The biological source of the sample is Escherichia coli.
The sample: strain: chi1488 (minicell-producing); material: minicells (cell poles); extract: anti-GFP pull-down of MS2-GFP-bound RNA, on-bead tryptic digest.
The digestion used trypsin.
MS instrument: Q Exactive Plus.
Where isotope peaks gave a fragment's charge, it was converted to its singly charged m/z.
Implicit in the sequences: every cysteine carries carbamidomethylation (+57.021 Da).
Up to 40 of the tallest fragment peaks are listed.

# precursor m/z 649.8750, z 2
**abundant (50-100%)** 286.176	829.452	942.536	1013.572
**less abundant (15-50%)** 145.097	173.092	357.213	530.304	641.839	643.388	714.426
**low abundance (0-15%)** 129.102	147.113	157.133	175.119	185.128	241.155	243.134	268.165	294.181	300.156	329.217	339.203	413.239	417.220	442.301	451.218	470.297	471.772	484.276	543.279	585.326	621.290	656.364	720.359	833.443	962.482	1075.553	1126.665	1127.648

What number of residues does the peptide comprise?
12 residues.

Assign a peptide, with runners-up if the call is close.
1. TALAIDAIINQR [99%]

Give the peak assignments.
145.097 [a2+], 157.133 [int. AL-CO], 173.092 [b2+], 175.119 [y1+], 185.128 [int. AL], 268.165 [b3-H2O+], 286.176 [b3+], 300.156 [int. AID], 329.217 [a4+], 339.203 [b4-H2O+], 357.213 [b4+], 413.239 [int. LAID], 417.220 [y3+], 442.301 [a5+], 470.297 [b5+], 471.772 [y8++], 530.304 [y4+], 585.326 [b6+], 643.388 [y5+], 656.364 [b7+], 714.426 [y6+], 829.452 [y7+], 942.536 [y8+], 1013.572 [y9+], 1126.665 [y10+]

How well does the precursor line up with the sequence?
m/z calculated: 649.8750. Resulting error: 0.0 ppm.

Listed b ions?
b2, b3, b4, b5, b6 and b7.